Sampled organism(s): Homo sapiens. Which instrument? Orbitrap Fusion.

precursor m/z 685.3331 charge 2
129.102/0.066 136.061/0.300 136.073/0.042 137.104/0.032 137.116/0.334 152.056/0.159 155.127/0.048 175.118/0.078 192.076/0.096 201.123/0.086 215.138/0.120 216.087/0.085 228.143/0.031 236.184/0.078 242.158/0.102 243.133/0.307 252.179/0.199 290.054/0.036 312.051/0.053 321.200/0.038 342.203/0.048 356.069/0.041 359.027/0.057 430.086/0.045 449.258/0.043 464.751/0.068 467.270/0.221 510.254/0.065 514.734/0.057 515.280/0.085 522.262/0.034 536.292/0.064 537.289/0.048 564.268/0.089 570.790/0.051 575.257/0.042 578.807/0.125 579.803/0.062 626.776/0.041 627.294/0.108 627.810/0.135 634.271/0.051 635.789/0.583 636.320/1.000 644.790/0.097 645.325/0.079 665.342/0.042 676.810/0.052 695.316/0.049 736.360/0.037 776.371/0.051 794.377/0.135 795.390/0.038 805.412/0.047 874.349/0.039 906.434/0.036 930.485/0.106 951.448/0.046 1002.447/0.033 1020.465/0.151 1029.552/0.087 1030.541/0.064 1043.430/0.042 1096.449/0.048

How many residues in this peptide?
Number of residues: 11.

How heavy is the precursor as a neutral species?
That works out to 1368.652 Da: (m/z − 1.00728) × 2.

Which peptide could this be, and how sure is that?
{"IEVK[+8.0142]EES[+79.9663]PQSK[+8.0142]": 0.99}

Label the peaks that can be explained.
137.116 = y1-H2O; 155.127 = y1; 215.138 = a2; 236.184 = int VK[+8.0142]; 242.158 = y2; 243.133 = b2; 342.203 = b3; 449.258 = y4-H2O; 467.270 = y4; 514.734 = y8^2; 515.280 = y9-H3PO4^2; 536.292 = y5-H3PO4; 537.289 = y5-H3PO4 isotope; 564.268 = y9^2; 579.803 = y10-H3PO4^2; 634.271 = y5; 794.377 = y7-H3PO4; 795.390 = y7-H3PO4 isotope; 805.412 = b7-H3PO4; 874.349 = y7-H2O; 930.485 = y8-H3PO4; 1029.552 = y9-H3PO4; 1030.541 = y9-H3PO4 isotope

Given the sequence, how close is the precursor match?
Theory gives m/z 685.3327; the error is then +0.6 ppm.

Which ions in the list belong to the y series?
y1, y2, y4, y5, y8 and y9.

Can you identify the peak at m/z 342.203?
Identity of m/z 342.203: b3 - the first 3 residues (IEV), charge 1+.

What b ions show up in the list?
b2 and b3.